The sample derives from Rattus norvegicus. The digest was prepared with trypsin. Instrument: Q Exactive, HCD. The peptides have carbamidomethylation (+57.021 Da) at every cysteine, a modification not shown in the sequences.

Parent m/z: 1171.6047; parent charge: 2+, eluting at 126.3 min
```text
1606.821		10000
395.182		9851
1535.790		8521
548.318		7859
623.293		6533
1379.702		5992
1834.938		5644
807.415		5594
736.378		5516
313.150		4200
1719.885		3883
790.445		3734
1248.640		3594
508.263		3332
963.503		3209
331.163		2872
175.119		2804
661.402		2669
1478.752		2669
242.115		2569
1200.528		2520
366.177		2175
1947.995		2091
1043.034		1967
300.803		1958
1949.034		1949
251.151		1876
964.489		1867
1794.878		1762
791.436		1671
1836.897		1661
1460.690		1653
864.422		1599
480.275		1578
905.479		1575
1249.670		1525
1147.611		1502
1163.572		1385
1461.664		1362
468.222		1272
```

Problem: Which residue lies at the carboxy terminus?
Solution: R = arginine.

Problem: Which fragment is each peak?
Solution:
ion	m/z
y1	175.119
y4	548.318
y5	661.402
y6	790.445
y7	905.479
y9	1147.611
y10	1248.640
y11	1379.702
y12	1478.752
y13	1535.790
y14	1606.821
y15	1719.885
y16	1834.938
y17	1947.995
y18^2+	1043.034
b3	395.182
b4	508.263
b5	623.293
b6	736.378
b7	807.415
b8	864.422
b9	963.503
b16	1794.878
a4	480.275
int(HL)	251.151
int(HLD)	366.177

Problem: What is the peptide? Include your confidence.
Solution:
- WAHLDIAGVMTNKDEIPYLR - 99%

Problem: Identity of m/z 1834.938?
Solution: m/z 1834.938 is identified as y16, representing the last 16 residues (DIAGVMTNKDEIPYLR), charge 1+.

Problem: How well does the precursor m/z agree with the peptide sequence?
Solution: Theoretical m/z 1171.6017; mass error +2.5 ppm.

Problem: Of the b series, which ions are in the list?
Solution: b3, b4, b5, b6, b7, b8, b9 and b16.

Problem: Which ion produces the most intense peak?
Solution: The peak at m/z 1606.821 is y14: the last 14 residues (AGVMTNKDEIPYLR), charge 1+.